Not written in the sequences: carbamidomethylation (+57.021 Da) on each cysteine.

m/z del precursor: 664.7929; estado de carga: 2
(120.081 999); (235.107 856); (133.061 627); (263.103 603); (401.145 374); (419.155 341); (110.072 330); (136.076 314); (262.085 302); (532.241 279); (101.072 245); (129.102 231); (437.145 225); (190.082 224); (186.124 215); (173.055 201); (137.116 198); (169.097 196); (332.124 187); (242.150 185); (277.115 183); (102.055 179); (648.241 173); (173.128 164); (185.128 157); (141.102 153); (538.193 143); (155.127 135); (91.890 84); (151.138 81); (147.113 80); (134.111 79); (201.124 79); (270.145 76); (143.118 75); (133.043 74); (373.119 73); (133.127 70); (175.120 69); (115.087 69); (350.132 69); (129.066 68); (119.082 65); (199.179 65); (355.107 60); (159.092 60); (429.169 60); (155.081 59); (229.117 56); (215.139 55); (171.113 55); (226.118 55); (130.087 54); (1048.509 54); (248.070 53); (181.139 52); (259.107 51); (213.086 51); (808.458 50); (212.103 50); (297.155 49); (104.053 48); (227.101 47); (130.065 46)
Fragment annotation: 133.06 y1 +N; 190.08 y2 +G; 277.12 y3 +S; 437.15 y4 +C; 538.19 y5 +T; 263.10 b2 +DF; 350.13 b3 +S; 173.06 y2-NH3; 259.11 y3-H2O; 648.24 y6-H2O; 332.12 b3-H2O; 419.16 b4-H2O; 532.24 b5-H2O; 235.11 a2; 173.13 internal SI-CO; 201.12 internal SI; 242.15 internal IQ; 248.07 internal CS; 262.09 internal TC; 101.07 imm(Q); 120.08 imm(F); 133.04 imm(C(cam))
What it could be:
* DFSSIIQTCSGN, secure, 99%
Modified residues: only the fixed ones
Elemental formula: C54H85N15O22S
Calculated mass: 1327.5714 Da
Error: -0.1 ppm
Matched intensity: 59%
Backbone bonds with an ion: 7 of 11
Taxon: Homo sapiens
Stretches of unproven order: D1-F2, S4-Q7

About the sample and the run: Source species: Homo sapiens. The fragments were produced by HCD.